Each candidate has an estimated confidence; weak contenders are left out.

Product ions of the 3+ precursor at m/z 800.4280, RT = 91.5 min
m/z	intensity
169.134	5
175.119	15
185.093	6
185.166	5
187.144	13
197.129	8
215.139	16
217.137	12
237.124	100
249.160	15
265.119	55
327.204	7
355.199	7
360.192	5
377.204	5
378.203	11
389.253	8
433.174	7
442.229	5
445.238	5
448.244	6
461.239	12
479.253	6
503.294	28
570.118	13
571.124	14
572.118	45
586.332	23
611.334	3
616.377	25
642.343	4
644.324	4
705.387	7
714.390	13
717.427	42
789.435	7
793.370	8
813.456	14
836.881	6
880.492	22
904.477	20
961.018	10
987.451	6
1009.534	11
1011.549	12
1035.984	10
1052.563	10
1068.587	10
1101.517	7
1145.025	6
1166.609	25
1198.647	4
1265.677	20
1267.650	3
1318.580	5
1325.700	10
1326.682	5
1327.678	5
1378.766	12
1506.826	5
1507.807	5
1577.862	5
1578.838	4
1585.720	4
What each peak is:
187.144,int LT-CO
197.129,int LT-H2O
215.139,int LT
237.124,a(2)
265.119,b(2)
327.204,int LVN
360.192,b(3)-H2O
377.204,y(3)
378.203,b(3)
442.229,int EAQL
448.244,y(4)
461.239,b(4)-H2O
479.253,b(4)
705.387,y(6)
789.435,y(14)^2
904.477,y(16)^2
961.018,y(17)^2
1011.549,y(18)^2
1052.563,y(9)
1166.609,y(10)
1265.677,y(11)
1378.766,y(12)
1506.826,y(13)
1577.862,y(14)
Suggested sequence: TYLTITEAQLVNSFLEKATEK
Reliability: 99%
Lower-ranked matches: none close
Mass error: -0.4 ppm; Cleavages seen: 13 of 20; From protein: RRP12-like protein (Rrp12, Q6P5B0); Protein's organism: Mus musculus; Precursor neutral mass: 2398.262 Da; Stretches of unproven order: T1-Y2, T6-E7, S13-L15, E16-K17, T19-K21

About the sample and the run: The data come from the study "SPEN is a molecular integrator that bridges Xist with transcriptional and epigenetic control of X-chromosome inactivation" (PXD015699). The biological material was derived from Mus musculus. Conditions of this sample: material: nuclear extract; extract: GFP-trap immunoprecipitate. Cleaved with trypsin. The fragmentation method was HCD, and the measurements were made on Q Exactive HF-X.